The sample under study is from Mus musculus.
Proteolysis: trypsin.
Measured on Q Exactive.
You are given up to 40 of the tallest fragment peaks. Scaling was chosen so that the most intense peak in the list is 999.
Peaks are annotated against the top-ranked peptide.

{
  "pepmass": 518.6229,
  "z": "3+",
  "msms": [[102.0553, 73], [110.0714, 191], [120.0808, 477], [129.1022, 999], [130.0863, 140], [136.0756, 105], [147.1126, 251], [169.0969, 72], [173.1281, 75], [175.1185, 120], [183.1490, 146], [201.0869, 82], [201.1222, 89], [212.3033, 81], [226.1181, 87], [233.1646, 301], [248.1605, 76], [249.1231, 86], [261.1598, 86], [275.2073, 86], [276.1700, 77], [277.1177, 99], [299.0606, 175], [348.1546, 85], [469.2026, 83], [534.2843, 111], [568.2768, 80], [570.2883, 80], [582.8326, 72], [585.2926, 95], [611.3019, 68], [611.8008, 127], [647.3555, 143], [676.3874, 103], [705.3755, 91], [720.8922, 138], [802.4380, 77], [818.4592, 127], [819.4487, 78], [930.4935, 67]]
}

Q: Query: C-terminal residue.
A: Lysine (K)

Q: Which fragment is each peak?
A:
y(1): 147.1126
y(2): 275.2073
y(6): 705.3755
y(7): 818.4592
y(10)^2+: 582.8326
y(11)^2+: 647.3555
y(12)^2+: 720.8922
b(2): 261.1598
y(1)-H2O: 129.1022
y(1)-NH3: 130.0863
a(2): 233.1646
internal FEA: 348.1546
Imm-E: 102.0553
Imm-F: 120.0808

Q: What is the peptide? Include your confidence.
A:
- IFEAFKLTDDVKK (prob. 0.99)

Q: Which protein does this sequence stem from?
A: Splicing factor 3B subunit 2 (Sf3b2, Q3UJB0), residues 372 to 384.

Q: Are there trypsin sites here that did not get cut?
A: No cut occurred after K6 and K12, so the count is 2.